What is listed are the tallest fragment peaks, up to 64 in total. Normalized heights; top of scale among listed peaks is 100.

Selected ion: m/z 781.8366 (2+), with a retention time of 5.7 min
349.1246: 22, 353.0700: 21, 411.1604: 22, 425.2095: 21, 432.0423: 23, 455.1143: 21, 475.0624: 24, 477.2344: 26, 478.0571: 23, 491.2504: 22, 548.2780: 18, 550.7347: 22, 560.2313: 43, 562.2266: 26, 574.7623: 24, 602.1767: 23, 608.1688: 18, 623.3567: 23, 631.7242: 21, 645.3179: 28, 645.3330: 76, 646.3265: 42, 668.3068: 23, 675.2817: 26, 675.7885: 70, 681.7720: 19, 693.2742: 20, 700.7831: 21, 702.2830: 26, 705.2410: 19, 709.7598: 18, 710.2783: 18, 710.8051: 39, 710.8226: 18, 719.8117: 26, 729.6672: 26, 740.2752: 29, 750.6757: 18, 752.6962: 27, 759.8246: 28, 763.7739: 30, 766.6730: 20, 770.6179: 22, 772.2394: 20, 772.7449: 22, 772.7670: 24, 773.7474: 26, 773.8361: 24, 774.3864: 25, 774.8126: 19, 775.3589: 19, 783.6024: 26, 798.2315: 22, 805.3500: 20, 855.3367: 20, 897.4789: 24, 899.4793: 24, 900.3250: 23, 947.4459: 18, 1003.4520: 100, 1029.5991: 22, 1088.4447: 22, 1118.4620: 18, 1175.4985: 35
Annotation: 477.2344 (y5) | 548.2780 (y6) | 550.7347 (y11-H2O²⁺) | 560.2313 (b7) | 645.3330 (y7) | 675.2817 (y14²⁺) | 702.2830 (y15-NH3²⁺) | 710.8051 (y15²⁺) | 805.3500 (y8) | 900.3250 (b10-H2O) | 1003.4520 (y10) | 1118.4620 (y11) | 1175.4985 (y12)
Proposed sequence: AAASSGDPTC(cam)PAAGSSR
Confidence: 0.99
PTMs: carbamidomethylation on C10
Theoretical neutral mass: 1561.6791 Da
Error: -13.1 ppm
Share of listed intensity explained: 28%
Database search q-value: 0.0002
Precursor neutral mass: 1561.659 Da
Order not shown by the fragments: P8-T9, A13-R17

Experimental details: The sample: organism: Macaca fascicularis; material: sperm. Cleavage enzyme: trypsin. Spectra were acquired on timsTOF Pro.